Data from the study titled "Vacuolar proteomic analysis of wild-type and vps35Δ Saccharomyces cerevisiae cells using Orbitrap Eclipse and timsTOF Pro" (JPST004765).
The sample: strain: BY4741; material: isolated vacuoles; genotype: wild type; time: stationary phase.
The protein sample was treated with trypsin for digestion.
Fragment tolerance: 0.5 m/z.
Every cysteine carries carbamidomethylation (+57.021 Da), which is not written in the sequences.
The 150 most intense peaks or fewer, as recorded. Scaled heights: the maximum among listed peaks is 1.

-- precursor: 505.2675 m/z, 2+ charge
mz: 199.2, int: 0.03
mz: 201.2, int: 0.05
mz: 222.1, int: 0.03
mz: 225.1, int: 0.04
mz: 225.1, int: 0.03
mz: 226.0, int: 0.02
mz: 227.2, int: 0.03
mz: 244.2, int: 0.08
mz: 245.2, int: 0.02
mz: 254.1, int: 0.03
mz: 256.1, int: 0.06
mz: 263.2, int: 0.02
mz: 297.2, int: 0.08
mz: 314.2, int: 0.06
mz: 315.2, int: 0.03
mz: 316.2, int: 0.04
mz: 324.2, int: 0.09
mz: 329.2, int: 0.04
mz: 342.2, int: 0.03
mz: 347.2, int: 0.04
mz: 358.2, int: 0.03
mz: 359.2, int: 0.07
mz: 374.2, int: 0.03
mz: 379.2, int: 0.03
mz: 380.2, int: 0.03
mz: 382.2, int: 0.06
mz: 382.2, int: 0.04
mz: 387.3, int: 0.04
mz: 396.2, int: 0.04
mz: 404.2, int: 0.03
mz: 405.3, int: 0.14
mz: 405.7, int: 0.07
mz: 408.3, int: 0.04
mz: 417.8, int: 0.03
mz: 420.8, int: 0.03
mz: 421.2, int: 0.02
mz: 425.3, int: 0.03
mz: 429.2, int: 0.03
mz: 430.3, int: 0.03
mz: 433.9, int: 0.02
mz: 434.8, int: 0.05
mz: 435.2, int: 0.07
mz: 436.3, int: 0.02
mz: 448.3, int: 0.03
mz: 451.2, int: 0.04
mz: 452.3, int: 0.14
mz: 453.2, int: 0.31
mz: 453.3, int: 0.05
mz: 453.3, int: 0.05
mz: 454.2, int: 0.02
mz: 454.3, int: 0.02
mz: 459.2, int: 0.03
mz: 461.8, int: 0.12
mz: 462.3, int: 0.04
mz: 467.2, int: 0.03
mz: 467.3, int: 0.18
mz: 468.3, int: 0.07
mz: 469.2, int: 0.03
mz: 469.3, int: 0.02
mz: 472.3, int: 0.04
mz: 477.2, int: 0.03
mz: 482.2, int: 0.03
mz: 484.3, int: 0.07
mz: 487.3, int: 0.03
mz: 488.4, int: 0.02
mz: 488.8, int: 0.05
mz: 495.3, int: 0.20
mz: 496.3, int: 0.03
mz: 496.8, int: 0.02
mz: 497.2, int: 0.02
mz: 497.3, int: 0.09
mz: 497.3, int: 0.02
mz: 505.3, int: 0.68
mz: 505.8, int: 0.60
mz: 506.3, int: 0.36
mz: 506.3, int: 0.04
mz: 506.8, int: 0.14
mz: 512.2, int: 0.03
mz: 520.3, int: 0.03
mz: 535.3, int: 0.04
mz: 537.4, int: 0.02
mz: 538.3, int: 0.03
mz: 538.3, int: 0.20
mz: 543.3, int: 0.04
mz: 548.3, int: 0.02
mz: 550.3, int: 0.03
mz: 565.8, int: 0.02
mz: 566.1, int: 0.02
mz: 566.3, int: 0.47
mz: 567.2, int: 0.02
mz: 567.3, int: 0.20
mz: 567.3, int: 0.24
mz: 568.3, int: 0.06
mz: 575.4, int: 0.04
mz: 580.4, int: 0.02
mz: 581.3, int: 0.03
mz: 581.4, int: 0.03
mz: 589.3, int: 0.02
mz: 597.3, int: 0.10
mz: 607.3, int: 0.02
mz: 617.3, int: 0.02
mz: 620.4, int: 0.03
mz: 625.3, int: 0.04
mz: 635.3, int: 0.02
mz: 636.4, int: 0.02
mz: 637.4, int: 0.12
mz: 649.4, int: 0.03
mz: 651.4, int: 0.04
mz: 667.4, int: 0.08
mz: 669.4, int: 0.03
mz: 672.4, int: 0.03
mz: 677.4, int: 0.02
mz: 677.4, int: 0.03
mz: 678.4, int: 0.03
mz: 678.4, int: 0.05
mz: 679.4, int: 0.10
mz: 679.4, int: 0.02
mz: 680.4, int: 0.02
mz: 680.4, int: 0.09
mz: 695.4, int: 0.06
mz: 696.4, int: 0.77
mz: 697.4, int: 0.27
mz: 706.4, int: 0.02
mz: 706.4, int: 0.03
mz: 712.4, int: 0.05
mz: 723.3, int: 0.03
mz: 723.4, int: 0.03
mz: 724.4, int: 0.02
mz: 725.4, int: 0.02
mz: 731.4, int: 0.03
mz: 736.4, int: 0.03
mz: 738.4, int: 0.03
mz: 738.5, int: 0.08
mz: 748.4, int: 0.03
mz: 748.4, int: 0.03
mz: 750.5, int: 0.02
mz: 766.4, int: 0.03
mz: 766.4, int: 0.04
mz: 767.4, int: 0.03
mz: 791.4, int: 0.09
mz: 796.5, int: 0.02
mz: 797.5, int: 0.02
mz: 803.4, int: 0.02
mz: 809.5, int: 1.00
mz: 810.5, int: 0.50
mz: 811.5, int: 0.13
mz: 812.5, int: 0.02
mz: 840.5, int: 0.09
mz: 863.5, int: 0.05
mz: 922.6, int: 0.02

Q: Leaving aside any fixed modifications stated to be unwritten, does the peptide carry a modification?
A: None to report.

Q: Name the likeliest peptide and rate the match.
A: SLLEDHAPK
Estimated probability: 0.99

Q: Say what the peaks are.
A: y2 +PK 244.2 | y4 +HA 452.3 | y5 +D 567.3 | y6 +E 696.4 | y7 +L 809.5 | y7²⁺ 405.3 | y8 +L 922.6 | y8²⁺ 461.8 | b2 +SL 201.2 | b3 +L 314.2 | b6 +EDH 695.4 | b7 +A 766.4 | b8 +P 863.5 | y6-NH3 679.4 | y7-H2O 791.4 | b4-H2O 425.3 | b6-H2O 677.4 | b7-H2O 748.4 | y5 13C 568.3 | y6 13C 697.4 | y7 13C 810.5

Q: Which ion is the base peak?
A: The peak at m/z 809.5 comes from y7, that is, the last 7 residues (LEDHAPK), charge 1+.